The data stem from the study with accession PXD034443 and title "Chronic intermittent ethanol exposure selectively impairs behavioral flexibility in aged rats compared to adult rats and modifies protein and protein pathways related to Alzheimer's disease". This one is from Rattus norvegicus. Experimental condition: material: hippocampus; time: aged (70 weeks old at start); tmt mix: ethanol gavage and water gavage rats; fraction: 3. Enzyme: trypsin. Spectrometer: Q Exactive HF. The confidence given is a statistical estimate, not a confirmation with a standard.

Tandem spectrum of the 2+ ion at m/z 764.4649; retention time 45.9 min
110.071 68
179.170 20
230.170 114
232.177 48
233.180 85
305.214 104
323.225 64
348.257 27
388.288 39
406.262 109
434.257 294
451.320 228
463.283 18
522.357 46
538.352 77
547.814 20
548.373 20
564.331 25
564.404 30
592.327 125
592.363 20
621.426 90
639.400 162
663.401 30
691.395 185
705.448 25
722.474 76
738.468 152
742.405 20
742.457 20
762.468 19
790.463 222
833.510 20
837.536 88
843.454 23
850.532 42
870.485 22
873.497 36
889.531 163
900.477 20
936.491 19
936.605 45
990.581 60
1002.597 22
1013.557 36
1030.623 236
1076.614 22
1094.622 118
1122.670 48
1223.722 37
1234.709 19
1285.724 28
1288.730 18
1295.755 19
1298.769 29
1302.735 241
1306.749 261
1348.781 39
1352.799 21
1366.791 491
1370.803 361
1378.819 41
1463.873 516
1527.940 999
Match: [TMTpro]-TGEVVVTSK[TMTpro] - high
Error: -0.8 ppm
Share of listed intensity explained: 28%
Cleavages seen: 8 of 8
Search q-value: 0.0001
From protein: SRC kinase signaling inhibitor 1 (Srcin1, Q9QXY2)
Location: 1058-1066
Measured neutral mass: 1526.915 Da
Order not shown by the fragments: none
Annotated peaks:
  305.21 tag ion
  406.26 b1
  451.32 y1
  463.28 b2
  538.35 y2
  564.33 a3
  592.33 b3
  639.40 y3
  663.40 a4
  691.40 b4
  738.47 y4
  762.47 a5
  790.46 b5
  837.54 y5
  889.53 b6
  936.61 y6
  990.58 b7
  1122.67 y8